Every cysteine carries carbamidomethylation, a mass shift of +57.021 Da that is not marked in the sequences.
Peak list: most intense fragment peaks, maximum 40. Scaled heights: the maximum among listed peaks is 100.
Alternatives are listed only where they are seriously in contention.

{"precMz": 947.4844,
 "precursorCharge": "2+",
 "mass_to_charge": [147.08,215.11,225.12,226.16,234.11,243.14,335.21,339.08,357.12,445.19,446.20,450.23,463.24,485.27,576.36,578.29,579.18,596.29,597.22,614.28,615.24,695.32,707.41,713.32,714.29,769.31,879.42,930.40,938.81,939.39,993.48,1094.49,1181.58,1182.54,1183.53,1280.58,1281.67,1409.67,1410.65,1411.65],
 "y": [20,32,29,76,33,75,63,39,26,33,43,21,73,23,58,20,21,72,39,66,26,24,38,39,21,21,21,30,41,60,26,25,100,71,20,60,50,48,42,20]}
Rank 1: ELNKEVSTNTAMIQTSK [very high, 99%]
Mods: none
Molecular formula: C78H136N22O30S
Calculated mass: 1892.9513 Da
Matched intensity: 81%
Bond coverage: 14 of 16
From protein: Keratin, type I cytoskeletal 13 (KRT13, P13646)
Residues whose order the peaks leave open: E1-L2, T10-A11
Peak assignments: [(147.08, "y(1)"), (234.11, "y(2)"), (335.21, "y(3)"), (463.24, "y(4)"), (576.36, "y(5)"), (707.41, "y(6)"), (879.42, "y(8)"), (993.48, "y(9)"), (1094.49, "y(10)"), (1181.58, "y(11)"), (1280.58, "y(12)"), (1409.67, "y(13)"), (769.31, "y(14) 2+"), (243.14, "b(2)"), (357.12, "b(3)"), (485.27, "b(4)"), (614.28, "b(5)"), (713.32, "b(6)"), (445.19, "y(4)-H2O"), (446.20, "y(4)-NH3"), (225.12, "b(2)-H2O"), (339.08, "b(3)-H2O"), (596.29, "b(5)-H2O"), (695.32, "b(6)-H2O"), (215.11, "a(2)"), (938.81, "precursor-H2O 2+"), (615.24, "b(5) isotope"), (714.29, "b(6) isotope"), (1182.54, "y(11) isotope"), (1281.67, "y(12) isotope"), (1410.65, "y(13) isotope")]

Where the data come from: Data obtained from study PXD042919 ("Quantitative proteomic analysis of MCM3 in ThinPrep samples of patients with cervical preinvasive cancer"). Taxonomy: Homo sapiens. ThinPrep cell pellet lysed in RapiGest, sonicated, reduced, alkylated and trypsin-digested; nanoLC on PepMap C18 with 30 min gradient; DDA top-speed HCD on Orbitrap Fusion or Fusion Lumos; Mascot search. Conditions of this sample: material: cervical cytology cells (ThinPrep liquid-based sample); method: Orbitrap Fusion Lumos, DDA. The protein sample was treated with trypsin for digestion. Low-resolution MS/MS; allow 0.5 m/z on fragment masses.